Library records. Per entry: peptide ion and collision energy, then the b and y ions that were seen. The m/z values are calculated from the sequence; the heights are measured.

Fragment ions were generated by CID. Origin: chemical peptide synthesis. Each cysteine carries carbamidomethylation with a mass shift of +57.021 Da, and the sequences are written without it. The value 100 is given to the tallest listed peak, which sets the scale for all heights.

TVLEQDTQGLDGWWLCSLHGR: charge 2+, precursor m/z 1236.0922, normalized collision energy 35
1900.876|7.0 "y(16)"
1785.849|23.0 "y(15)"
1742.838|2.0 "b(15)"
1684.801|7.0 "y(14)"
1629.754|4.0 "b(14)"
1556.743|34.0 "y(13)"
1499.721|8.0 "y(12)"
1443.675|6.0 "b(13)"
1386.637|36.0 "y(11)"
1271.610|100.0 "y(10)"
1214.589|19.0 "y(9)"
1200.574|22.0 "b(11)"
1185.568|4.0 "y(20)++"
1149.036|1.0 "b(20)++"
1136.034|22.0 "y(19)++"
1120.526|3.0 "b(19)++"
1085.547|6.0 "b(10)"
1079.492|7.0 "y(18)++"
1028.509|44.0 "y(8)"
1014.971|5.0 "y(17)++"
972.463|6.0 "b(9)"
950.942|2.0 "y(16)++"
915.442|6.0 "b(8)"
893.428|6.0 "y(15)++"
842.430|31.0 "y(7)"
787.383|4.0 "b(7)"
729.346|19.0 "y(6)"
686.336|6.0 "b(6)"
571.309|2.0 "b(5)"
569.315|7.0 "y(5)"
482.283|4.0 "y(4)"
369.199|3.0 "y(3)"

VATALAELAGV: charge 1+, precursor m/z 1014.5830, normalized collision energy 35
915.515|3.0 "y(10)"
897.504|84.0 "b(10)"
840.483|100.0 "b(9)"
769.445|37.0 "b(8)"
743.430|3.0 "y(8)"
672.393|2.0 "y(7)"
656.361|12.0 "b(7)"
559.309|2.0 "y(6)"
527.319|3.0 "b(6)"
456.282|1.0 "b(5)"

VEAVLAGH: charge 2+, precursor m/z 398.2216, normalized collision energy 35
696.367|5.0 "y(7)"
583.345|5.0 "b(6)"
567.325|100.0 "y(6)"
512.308|4.0 "b(5)"
496.288|17.0 "y(5)"
348.687|2.0 "y(7)++"
300.155|19.0 "b(3)"
284.135|9.0 "y(3)"
229.118|56.0 "b(2)"
213.098|13.0 "y(2)"
156.077|5.0 "y(1)"

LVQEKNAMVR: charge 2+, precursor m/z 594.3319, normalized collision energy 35
1013.545|17.1 "b(9)"
975.504|82.9 "y(8)"
914.476|7.3 "b(8)"
847.445|97.6 "y(7)"
783.436|9.8 "b(7)"
718.403|82.9 "y(6)"
712.399|9.8 "b(6)"
590.308|36.6 "y(5)"
537.790|90.2 "y(9)++"
507.276|2.4 "b(9)++"
488.256|100.0 "y(8)++"
476.265|31.7 "y(4)"
470.261|39.0 "b(4)"
424.226|4.9 "y(7)++"
405.228|17.1 "y(3)"
359.705|4.9 "y(6)++"
341.218|21.9 "b(3)"
274.187|9.8 "y(2)"
213.160|17.1 "b(2)"
175.119|7.3 "y(1)"

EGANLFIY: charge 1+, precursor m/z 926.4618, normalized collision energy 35
745.388|100.0 "b(7)"
632.304|41.7 "b(6)"
555.318|3.1 "y(4)"
485.235|11.5 "b(5)"
372.151|2.1 "b(4)"